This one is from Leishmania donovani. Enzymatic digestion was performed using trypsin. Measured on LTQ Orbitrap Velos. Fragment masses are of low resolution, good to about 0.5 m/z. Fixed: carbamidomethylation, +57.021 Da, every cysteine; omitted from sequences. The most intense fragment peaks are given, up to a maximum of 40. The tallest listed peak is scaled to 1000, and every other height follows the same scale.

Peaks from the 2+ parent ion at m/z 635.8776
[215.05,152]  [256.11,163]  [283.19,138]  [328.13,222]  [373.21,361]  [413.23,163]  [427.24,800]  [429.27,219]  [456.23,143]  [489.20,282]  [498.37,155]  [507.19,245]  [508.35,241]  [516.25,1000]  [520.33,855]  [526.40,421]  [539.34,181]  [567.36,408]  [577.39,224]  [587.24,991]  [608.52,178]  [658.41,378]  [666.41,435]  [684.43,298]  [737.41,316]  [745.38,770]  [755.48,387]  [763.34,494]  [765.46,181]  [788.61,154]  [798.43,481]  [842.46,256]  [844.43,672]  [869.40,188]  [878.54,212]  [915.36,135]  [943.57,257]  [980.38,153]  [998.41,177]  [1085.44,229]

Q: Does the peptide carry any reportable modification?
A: No, none to report.

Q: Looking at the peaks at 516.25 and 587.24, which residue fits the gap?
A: The gap equals 70.99 and corresponds to alanine (A), which has a residue mass of 71.04.

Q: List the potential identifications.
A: TLLVVSAAPSNAK
Assignment confidence: almost certain, 99%
Runners-up: none

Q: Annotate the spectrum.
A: 516.25 = y5 | 587.24 = y6 | 658.41 = y7 | 745.38 = y8 | 373.21 = y8++ | 844.43 = y9 | 943.57 = y10 | 215.05 = b2 | 328.13 = b3 | 427.24 = b4 | 526.40 = b5 | 684.43 = b7 | 755.48 = b8 | 666.41 = b7-H2O | 737.41 = b8-H2O | 498.37 = a5

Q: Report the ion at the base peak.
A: You are looking at y5 at m/z 516.25, which corresponds to the last 5 residues (PSNAK), charge 1+.